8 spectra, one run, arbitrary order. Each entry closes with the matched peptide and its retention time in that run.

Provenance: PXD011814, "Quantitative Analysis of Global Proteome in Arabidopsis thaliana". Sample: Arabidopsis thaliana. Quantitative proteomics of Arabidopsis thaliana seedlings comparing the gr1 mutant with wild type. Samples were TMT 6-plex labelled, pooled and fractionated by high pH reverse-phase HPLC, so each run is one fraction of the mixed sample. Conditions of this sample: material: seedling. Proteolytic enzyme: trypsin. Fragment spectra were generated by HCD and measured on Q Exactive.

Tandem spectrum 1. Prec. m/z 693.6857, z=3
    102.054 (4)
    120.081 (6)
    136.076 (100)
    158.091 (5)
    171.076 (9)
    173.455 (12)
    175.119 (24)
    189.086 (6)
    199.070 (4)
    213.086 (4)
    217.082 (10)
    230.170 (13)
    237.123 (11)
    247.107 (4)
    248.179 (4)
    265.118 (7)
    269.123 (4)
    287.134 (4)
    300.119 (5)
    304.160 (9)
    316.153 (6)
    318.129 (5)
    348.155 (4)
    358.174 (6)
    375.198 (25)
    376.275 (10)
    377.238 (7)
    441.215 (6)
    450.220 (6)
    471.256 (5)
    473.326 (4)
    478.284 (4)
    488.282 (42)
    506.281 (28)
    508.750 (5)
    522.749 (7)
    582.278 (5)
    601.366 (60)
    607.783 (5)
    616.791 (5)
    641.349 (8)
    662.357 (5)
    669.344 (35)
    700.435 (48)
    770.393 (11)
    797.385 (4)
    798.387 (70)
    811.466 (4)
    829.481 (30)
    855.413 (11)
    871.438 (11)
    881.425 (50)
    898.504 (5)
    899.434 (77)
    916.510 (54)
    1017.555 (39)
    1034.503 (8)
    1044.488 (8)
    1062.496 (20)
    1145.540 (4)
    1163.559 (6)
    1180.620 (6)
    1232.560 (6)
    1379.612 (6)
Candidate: [+229.1629]-FEYETYTSEVILAER (confident, 99%)
Assigned peaks:
y1: 175.119
y2: 304.160
y3: 375.198
y4: 488.282
y5: 601.366
y6: 700.435
y7: 829.481
y8: 916.510
y9: 1017.555
y10: 1180.620
b1: 377.238
b2: 506.281
b3: 669.344
b4: 798.387
b5: 899.434
b6: 1062.496
b9: 1379.612
y1-NH3: 158.091
y2-NH3: 287.134
y3-NH3: 358.174
y4-NH3: 471.256
y7-H2O: 811.466
y8-H2O: 898.504
b5-H2O: 881.425
b6-H2O: 1044.488
b7-H2O: 1145.540
b8-H2O: 1232.560
a2: 478.284
a4: 770.393
a5: 871.438
a6: 1034.503
int TS-H2O: 171.076
int TS: 189.086
int SE-H2O: 199.070
int SE: 217.082
int TY-CO: 237.123
int TY-H2O: 247.107
int TY: 265.118
int TSE-H2O: 300.119
int TSE: 318.129
immonium E: 102.054
immonium F: 120.081
immonium Y: 136.076
cleaved tag: 230.170
Recorded at 32.4 min

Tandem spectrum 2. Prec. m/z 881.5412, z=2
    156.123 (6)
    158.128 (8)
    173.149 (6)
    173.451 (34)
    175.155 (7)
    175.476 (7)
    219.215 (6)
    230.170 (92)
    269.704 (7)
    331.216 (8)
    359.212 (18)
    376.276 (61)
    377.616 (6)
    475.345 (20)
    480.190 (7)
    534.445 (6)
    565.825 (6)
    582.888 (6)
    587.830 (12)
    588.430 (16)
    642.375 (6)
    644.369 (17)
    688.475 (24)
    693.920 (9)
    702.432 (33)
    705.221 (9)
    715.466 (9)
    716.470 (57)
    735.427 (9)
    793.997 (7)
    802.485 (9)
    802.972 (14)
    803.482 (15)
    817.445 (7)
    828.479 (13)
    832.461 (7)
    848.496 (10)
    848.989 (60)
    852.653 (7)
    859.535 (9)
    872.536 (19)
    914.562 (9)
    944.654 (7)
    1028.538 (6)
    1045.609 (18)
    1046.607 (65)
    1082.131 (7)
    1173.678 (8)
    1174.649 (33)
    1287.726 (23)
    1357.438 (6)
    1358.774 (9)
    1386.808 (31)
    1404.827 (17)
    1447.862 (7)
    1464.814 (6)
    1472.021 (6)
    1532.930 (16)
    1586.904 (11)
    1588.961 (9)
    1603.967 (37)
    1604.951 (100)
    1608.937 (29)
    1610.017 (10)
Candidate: [+229.1629]-EK[+229.1629]PTMELVK[+229.1629] (confident, 99%)
Assigned peaks:
y1: 376.276
y2: 475.345
y3: 588.430
y5: 848.496
y7: 1046.607
y8++: 702.432
b1: 359.212
b2: 716.470
b4: 914.562
b5: 1045.609
b6: 1174.649
b6++: 587.830
b7: 1287.726
b7++: 644.369
b8: 1386.808
b8++: 693.920
a1: 331.216
a2: 688.475
precursor-H2O++: 872.536
cleaved tag: 230.170
Recorded at 21.9 min

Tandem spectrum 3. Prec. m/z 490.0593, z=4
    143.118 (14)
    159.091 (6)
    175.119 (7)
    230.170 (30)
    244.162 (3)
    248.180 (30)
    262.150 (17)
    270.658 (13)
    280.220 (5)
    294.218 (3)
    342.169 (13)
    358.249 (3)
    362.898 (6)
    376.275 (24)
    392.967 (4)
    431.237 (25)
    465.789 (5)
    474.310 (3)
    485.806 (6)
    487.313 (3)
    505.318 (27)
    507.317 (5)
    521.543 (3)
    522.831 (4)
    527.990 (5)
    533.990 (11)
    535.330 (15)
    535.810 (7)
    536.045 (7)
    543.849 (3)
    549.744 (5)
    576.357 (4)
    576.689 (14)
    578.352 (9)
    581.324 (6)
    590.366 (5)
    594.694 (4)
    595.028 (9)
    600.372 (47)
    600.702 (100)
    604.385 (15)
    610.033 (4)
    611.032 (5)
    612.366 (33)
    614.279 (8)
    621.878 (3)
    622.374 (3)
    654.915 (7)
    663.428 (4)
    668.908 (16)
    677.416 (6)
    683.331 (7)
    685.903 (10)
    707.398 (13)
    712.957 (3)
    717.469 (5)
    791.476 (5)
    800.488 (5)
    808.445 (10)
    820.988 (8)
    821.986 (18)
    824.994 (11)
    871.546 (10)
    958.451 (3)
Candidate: [+229.1629]-K[+229.1629]QSQRPGLVEK[+229.1629] (confident, 99%)
Assigned peaks:
y1: 376.275
y2: 505.318
y3: 604.385
y4: 717.469
y6: 871.546
y8++: 578.352
y9++: 621.878
y10++: 685.903
b1++: 294.218
b2++: 358.249
b4++: 465.789
b5++: 543.849
b5+++: 362.898
b8++: 677.416
b10++: 791.476
b10+++: 527.990
y2-H2O: 487.313
y2-H2O++: 244.162
b5-NH3++: 535.330
b7-NH3++: 612.366
b8-NH3++: 668.908
precursor-NH3++++: 485.806
cleaved tag: 230.170
y9++ iso1: 622.374
Recorded at 14.0 min

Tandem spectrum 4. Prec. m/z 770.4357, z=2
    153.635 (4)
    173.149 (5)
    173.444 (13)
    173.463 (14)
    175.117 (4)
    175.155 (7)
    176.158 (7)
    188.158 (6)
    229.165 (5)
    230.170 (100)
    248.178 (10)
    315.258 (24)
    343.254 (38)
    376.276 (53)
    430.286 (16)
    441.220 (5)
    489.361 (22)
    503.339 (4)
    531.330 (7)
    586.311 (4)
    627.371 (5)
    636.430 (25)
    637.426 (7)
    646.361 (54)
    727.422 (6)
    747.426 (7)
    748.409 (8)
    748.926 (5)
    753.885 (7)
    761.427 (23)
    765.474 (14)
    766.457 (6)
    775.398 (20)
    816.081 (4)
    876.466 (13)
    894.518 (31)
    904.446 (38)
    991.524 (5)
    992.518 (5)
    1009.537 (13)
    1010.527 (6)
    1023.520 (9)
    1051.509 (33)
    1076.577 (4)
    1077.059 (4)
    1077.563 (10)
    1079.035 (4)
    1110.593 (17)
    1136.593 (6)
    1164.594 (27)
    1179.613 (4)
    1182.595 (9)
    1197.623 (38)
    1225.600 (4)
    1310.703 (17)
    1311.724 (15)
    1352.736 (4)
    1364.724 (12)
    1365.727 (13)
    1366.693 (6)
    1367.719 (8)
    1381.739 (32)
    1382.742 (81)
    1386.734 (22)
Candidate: [+229.1629]-LSTDEEFLK[+229.1629] (confident, 99%)
Assigned peaks:
y1: 376.276
y2: 489.361
y3: 636.430
y4: 765.474
y5: 894.518
y6: 1009.537
y7: 1110.593
y8: 1197.623
b1: 343.254
b2: 430.286
b3: 531.330
b4: 646.361
b5: 775.398
b6: 904.446
b7: 1051.509
b8: 1164.594
y6-H2O: 991.524
y6-NH3: 992.518
y8-H2O: 1179.613
a1: 315.258
a3: 503.339
a7: 1023.520
precursor-H2O++: 761.427
cleaved tag: 230.170
Recorded at 27.5 min

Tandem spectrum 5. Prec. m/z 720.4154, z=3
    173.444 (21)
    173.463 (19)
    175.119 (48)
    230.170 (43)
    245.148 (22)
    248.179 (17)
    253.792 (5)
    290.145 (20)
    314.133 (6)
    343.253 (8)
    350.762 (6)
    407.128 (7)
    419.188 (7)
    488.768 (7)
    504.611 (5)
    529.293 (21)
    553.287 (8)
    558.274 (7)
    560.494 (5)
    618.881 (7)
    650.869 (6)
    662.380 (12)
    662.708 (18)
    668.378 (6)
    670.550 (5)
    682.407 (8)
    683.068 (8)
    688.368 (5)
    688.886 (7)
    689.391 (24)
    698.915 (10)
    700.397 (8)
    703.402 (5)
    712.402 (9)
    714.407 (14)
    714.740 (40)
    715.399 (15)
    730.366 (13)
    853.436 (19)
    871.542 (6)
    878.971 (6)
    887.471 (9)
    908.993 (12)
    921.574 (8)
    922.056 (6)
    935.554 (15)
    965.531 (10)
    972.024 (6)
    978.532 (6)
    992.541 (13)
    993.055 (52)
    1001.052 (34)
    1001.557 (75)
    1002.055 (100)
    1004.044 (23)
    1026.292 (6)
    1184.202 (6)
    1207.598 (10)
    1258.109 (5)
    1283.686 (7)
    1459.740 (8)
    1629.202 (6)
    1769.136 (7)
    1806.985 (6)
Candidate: [+229.1629]-LK[+229.1629]PQEEK[+229.1629]AEEDR (confident, 99%)
Assigned peaks:
y1: 175.119
y2: 290.145
y3: 419.188
y6++: 488.768
y7++: 553.287
y10: 1459.740
y10++: 730.366
y11++: 908.993
b1: 343.253
b2++: 350.762
b10++: 935.554
b11++: 993.055
precursor-H2O+++: 714.407
precursor-NH3+++: 714.740
cleaved tag: 230.170
Recorded at 15.2 min

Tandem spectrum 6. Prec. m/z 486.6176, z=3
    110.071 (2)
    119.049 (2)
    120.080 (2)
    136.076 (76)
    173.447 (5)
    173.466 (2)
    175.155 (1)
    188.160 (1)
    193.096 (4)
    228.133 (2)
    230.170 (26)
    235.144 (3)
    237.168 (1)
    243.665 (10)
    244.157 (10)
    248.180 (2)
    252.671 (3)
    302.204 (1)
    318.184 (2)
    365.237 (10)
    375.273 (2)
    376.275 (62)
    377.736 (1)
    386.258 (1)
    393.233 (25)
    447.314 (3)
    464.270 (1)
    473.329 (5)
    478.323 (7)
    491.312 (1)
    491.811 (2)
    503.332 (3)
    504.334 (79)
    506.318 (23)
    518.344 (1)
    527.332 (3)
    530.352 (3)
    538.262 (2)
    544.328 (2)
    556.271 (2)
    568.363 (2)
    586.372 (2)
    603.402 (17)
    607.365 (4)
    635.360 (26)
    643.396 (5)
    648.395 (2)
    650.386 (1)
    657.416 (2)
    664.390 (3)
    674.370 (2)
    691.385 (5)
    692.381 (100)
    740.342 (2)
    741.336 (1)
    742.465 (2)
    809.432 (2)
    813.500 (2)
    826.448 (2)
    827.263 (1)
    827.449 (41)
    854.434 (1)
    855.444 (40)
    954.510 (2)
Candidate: [+229.1629]-YIEGYVQK[+229.1629] (confident, 99%)
Assigned peaks:
y1: 376.275
y2: 504.334
y2++: 252.671
y3: 603.402
y3++: 302.204
y6+++: 318.184
b1: 393.233
b2: 506.318
b3: 635.360
b4: 692.381
b5: 855.444
b6: 954.510
y2-NH3++: 244.157
y3-NH3: 586.372
b4-H2O: 674.370
a1: 365.237
a2: 478.323
a3: 607.365
a4: 664.390
a5: 827.449
int VQ: 228.133
immonium Y: 136.076
cleaved tag: 230.170
Recorded at 23.6 min

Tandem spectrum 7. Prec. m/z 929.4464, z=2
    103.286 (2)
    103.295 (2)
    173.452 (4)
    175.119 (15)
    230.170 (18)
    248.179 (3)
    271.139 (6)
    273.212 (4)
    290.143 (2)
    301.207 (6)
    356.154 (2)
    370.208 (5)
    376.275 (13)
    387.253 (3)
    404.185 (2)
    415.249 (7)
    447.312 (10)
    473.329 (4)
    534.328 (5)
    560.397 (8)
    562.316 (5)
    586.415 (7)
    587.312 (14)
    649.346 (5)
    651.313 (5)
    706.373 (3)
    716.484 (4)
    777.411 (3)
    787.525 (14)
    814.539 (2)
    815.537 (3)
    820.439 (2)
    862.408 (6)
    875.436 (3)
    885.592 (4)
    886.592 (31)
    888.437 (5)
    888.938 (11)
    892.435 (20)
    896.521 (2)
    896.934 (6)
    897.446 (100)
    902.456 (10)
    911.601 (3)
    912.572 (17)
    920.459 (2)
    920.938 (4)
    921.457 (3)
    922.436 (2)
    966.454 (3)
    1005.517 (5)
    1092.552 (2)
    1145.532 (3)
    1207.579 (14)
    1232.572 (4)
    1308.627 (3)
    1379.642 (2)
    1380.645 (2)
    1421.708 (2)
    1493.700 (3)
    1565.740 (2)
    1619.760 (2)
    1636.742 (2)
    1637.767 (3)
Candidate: [+229.1629]-ANFSGADLSDTLM[+15.9949]DR (confident, 99%)
Assigned peaks:
y1: 175.119
y2: 290.143
y5: 651.313
y8: 966.454
b1: 301.207
b2: 415.249
b3: 562.316
b4: 649.346
b5: 706.373
b6: 777.411
b7: 892.435
b8: 1005.517
b9: 1092.552
b10: 1207.579
b11: 1308.627
b12: 1421.708
y5-CH4SO: 587.312
y8-CH4SO: 902.456
y12-CH4SO: 1232.572
y13-CH4SO: 1379.642
a1: 273.212
a2: 387.253
a3: 534.328
precursor-CH4SO++: 897.446
precursor-NH3++: 920.938
cleaved tag: 230.170
y13-CH4SO iso1: 1380.645
Recorded at 26.1 min

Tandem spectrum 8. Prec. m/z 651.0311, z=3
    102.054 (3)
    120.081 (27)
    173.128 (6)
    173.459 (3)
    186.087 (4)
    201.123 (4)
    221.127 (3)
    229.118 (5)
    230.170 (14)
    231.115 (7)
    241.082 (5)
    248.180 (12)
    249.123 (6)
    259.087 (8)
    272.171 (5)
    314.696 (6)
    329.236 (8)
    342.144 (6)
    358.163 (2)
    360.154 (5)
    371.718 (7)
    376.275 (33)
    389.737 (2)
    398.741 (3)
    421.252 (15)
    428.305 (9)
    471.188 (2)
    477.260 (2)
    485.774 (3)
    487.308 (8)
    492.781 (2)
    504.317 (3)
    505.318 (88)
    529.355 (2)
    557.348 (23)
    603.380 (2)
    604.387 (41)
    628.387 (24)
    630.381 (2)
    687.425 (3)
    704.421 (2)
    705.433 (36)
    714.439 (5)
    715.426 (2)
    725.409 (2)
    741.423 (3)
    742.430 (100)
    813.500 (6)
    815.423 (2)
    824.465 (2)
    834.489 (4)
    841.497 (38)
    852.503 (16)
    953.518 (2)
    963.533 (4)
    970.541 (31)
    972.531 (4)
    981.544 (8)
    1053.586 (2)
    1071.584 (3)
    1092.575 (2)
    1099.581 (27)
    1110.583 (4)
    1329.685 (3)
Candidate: [+229.1629]-VVEANVEEFTVEK[+229.1629] (confident, 99%)
Assigned peaks:
y1: 376.275
y2: 505.318
y3: 604.387
y4: 705.433
y5: 852.503
y6: 981.544
y7: 1110.583
b1: 329.236
b2: 428.305
b3: 557.348
b4: 628.387
b5: 742.430
b6: 841.497
b7: 970.541
b8: 1099.581
y2-H2O: 487.308
y4-H2O: 687.425
y5-H2O: 834.489
y6-H2O: 963.533
y7-H2O: 1092.575
b5-NH3: 725.409
b6-NH3: 824.465
b7-NH3: 953.518
b10-H2O: 1329.685
a3: 529.355
a6: 813.500
a8: 1071.584
int TV-CO: 173.128
int AN: 186.087
int TV: 201.123
int FT-CO: 221.127
int VE: 229.118
int FT: 249.123
int VEE: 358.163
immonium E: 102.054
immonium F: 120.081
cleaved tag: 230.170
Recorded at 29.0 min